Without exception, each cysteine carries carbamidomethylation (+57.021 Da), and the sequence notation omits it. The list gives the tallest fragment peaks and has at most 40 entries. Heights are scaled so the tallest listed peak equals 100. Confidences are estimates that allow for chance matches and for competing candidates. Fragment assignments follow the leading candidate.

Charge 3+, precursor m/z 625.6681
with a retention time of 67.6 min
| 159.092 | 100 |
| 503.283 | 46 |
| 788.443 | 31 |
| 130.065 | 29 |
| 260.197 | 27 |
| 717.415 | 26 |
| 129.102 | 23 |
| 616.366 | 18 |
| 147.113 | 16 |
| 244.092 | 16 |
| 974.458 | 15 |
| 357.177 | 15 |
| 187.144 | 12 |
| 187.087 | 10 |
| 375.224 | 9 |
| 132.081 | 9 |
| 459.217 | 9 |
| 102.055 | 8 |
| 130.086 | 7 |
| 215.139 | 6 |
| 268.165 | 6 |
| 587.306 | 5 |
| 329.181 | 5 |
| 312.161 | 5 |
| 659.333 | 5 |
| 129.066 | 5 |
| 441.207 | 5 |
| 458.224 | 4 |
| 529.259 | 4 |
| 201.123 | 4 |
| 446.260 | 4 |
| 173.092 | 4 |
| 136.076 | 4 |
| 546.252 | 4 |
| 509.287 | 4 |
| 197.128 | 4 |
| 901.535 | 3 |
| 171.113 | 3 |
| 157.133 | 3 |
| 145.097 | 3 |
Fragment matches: Imm-E at 102.055 | internal-GA at 129.066 | y1-H2O at 129.102 | y1-NH3 at 130.086 | internal-AT-CO at 145.097 | y1 at 147.113 | Imm-W at 159.092 | internal-IG at 171.113 | internal-AT at 173.092 | internal-TI-CO at 187.144 | internal-TI-H2O at 197.128 | internal-SL at 201.123 | internal-TI at 215.139 | internal-GAD at 244.092 | y2 at 260.197 | internal-IGAD at 357.177 | y3 at 375.224 | b4-H2O at 441.207 | y4 at 446.260 | b4 at 459.217 | y5 at 503.283 | b5 at 546.252 | y6 at 616.366 | b6 at 659.333 | y7 at 717.415 | y9 at 901.535 | b8 at 974.458
Sequence: NSKESLEWLATIGADLK (almost certain)
Precursor mass error: +2.1 ppm; Matched intensity: 77%; Bonds covered: 11 of 16; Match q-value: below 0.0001; Observed mass: 1873.982 Da

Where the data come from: Conditions of this sample: material: cell pellet. Digestion enzyme: trypsin. Spectra from Q Exactive.